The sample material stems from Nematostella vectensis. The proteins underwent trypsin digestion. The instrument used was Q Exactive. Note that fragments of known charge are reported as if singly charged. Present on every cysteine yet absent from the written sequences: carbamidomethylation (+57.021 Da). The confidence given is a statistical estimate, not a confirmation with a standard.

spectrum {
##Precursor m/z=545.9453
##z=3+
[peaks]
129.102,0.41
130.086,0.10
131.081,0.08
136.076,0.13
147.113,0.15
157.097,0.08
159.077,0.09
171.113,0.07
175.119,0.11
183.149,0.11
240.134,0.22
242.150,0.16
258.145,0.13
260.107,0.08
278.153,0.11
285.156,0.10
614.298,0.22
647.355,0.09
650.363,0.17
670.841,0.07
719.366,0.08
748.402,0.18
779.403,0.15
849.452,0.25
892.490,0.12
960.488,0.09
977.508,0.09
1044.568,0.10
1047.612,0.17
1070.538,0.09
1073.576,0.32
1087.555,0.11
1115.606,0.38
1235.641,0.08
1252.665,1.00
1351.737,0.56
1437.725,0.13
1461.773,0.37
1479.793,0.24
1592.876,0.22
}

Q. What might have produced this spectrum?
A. ASVAAMQQTTQQIMK
Reliability: 0.99

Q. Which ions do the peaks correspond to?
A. y1 +K (147.113); y2 +M (278.153); y5 +QQI (647.355); y6 +T (748.402); y7 +T (849.452); y8 +Q (977.508); b2 +AS (159.077); b3 +V (258.145); y1-H2O (129.102); y1-NH3 (130.086); y8-NH3 (960.488); y9-H2O (1087.555); b3-H2O (240.134); a2 (131.081); internal-VAA (242.150)

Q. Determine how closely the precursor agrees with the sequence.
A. A theoretical m/z of 545.9446 puts the error at +1.3 ppm.

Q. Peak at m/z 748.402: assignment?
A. mz=748.402; ion=y6; description=the last 6 residues (TQQIMK), charge 1+

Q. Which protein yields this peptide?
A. phosphoenolpyruvate mutase (NEMVEDRAFT_v1g189422, A7SG07), residues 231 to 245.